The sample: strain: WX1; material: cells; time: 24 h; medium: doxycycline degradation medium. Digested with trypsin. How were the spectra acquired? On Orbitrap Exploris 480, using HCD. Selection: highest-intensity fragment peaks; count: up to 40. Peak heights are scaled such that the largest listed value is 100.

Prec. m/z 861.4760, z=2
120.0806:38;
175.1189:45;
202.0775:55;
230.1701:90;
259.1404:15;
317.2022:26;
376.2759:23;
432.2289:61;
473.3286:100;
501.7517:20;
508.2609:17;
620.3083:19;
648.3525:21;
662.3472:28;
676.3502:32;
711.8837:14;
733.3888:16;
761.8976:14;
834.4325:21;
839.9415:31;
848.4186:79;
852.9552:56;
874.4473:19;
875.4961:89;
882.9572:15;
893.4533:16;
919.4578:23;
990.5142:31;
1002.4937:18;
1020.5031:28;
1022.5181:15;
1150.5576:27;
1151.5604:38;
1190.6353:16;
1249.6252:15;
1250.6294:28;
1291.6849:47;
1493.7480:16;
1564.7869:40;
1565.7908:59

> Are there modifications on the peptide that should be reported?
Yes, list a TMT 6/10/11-plex tag on the N-terminus and a TMT 6/10/11-plex tag on K11.

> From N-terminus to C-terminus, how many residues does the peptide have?
Number of residues: 11.

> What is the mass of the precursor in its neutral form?
1720.937 Da, obtained as 2 × (m/z − 1.00728).

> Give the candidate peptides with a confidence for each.
(tmt)-SNENSLFEVPK(tmt)
Conf.: near certain
Other contenders: none close

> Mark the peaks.
120.0806 Imm-F, 230.1701 intact tag, 317.2022 b(1), 376.2759 y(1), 473.3286 y(2), 874.4473 b(6), 1150.5576 b(8), 1151.5604 b(8) isotope, 1249.6252 b(9)

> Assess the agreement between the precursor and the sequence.
By calculation the m/z is 861.4773, which means an error of -1.6 ppm.

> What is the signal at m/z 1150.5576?
The peak at m/z 1150.5576 belongs to b(8), i.e. the first 8 residues (SNENSLFE), charge 1+.